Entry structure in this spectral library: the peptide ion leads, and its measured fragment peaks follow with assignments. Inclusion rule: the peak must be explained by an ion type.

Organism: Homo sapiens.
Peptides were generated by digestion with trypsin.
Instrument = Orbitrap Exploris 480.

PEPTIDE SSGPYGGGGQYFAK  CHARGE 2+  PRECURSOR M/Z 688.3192
129.102	90	y1-H2O
136.076	124	imm(Y)
147.113	129	y1
218.150	131	y2
318.145	88	int. GPY
365.218	104	y3
572.775	595	y11++
601.286	398	y12++
679.312	107	p-H2O++
770.383	158	y7
827.405	408	y8
884.427	999	y9
1047.490	350	y10
1144.547	86	y11
Match confidence: almost certain, 99%

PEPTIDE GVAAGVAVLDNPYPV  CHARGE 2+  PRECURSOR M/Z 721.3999
129.102	269	a2
136.076	325	imm(Y)
157.098	46	b2
215.139	999	y2
228.135	78	b3
299.172	45	b4
356.191	48	b5
455.263	77	b6
475.257	43	y4
526.301	93	b7
625.370	86	b8
817.411	47	y7
853.477	44	b10
967.518	141	b11
1227.640	59	b13
Match confidence: almost certain, 99%

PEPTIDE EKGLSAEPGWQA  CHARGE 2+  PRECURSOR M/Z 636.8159
101.071	369	imm(Q)
159.092	697	imm(W)
200.103	501	y2-H2O
201.087	508	y2-NH3
218.113	482	y2
240.134	196	b2-H2O
341.161	267	int. PGW
428.252	119	b4
469.219	447	int. PGWQ
528.264	139	b10++
541.239	207	y5-NH3
558.266	999	y5
568.310	112	b6-H2O
586.321	143	b6
592.292	203	b11++
697.352	398	b7-H2O
715.363	723	b7
851.424	195	b9-H2O
869.437	484	b9
1037.506	266	b10-H2O
1055.516	731	b10
Match confidence: almost certain, 99%

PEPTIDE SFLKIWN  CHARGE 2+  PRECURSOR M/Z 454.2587
120.081	153	imm(F)
133.061	200	y1
159.091	48	imm(W)
207.113	999	a2
235.108	180	b2
242.186	90	int. LK
300.171	60	int. IW
302.114	71	y2-NH3
319.141	88	y2
348.191	23	b3
355.271	73	int. LKI
428.267	31	int. KIW
432.226	32	y3
476.289	16	b4
541.350	56	int. LKIW
543.291	22	y4-NH3
560.320	140	y4
589.372	61	b5
656.376	76	y5-NH3
673.404	448	y5
747.456	16	a6
775.452	37	b6
820.469	18	y6
Match confidence: almost certain, 99%

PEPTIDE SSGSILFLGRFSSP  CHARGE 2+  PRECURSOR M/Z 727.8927
116.071	679	y1
120.081	490	imm(F)
147.077	150	a2
201.124	108	int. SI
203.103	309	y2
301.115	307	b4-H2O
319.125	207	b4
404.216	119	a5
414.199	287	b5-H2O
432.209	159	b5
527.286	131	b6-H2O
545.295	122	b6
650.328	635	y6
763.412	508	y7
910.480	999	y8
1018.573	103	b10
1023.565	856	y9
1136.651	141	y10
1252.672	210	b12
1339.702	284	b13
Match confidence: almost certain, 99%